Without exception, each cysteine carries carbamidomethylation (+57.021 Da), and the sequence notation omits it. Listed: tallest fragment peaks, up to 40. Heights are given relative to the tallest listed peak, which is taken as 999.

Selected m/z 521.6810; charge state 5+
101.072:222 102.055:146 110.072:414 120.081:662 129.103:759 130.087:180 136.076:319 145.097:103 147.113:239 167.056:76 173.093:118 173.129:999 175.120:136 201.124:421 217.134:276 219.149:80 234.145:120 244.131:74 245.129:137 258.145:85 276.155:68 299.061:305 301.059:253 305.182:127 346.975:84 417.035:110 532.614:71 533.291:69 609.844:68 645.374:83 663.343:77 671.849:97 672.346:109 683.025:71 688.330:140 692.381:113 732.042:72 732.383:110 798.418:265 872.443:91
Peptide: TVLPFVNTHPDKLRNPCPNKEK
Conf.: 0.90
Modifications: only the fixed ones; Molecular formula: C115H186N34O33S; Monoisotopic mass: 2603.3642 Da; Precursor error: +1.7 ppm; Matched intensity: 66%; From protein: Integrin beta-2 (ITGB2, P05107); Location: 175-196; Protein's organism: Homo sapiens; Neutral mass: 2603.369 Da; Order taken from the database: T1-V2, L3-P4, V6-H9, P10-D11, K12-N15, P16-K20
Labelled peaks:
101.072 222 none
102.055 146 imm(E)
110.072 414 imm(H)
120.081 662 imm(F)
129.103 759 y1-H2O
130.087 180 y1-NH3
136.076 319 none
145.097 103 none
147.113 239 y1
167.056 76 none
173.093 118 none
173.129 999 a2
175.120 136 none
201.124 421 b2
217.134 276 PF-CO internal
219.149 80 none
234.145 120 none
244.131 74 DK internal
245.129 137 PF internal
258.145 85 y2-H2O
276.155 68 y2
299.061 305 none
301.059 253 none
305.182 127 none
346.975 84 none
417.035 110 none
532.614 71 y13+++
533.291 69 none
609.844 68 none
645.374 83 none
663.343 77 none
671.849 97 none
672.346 109 none
683.025 71 y17+++
688.330 140 none
692.381 113 y11++
732.042 72 y18+++
732.383 110 y18+++ 13C
798.418 265 y13++
872.443 91 y7

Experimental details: The sample is from Homo sapiens. Recorded for this sample: material: peripheral blood mononuclear cells; treatment: inflammatory stimulation; extract: cytoplasmic protein fraction; method: Q Exactive, shotgun LC-MS/MS. Peptides were generated by digestion with trypsin. Fragmentation = HCD.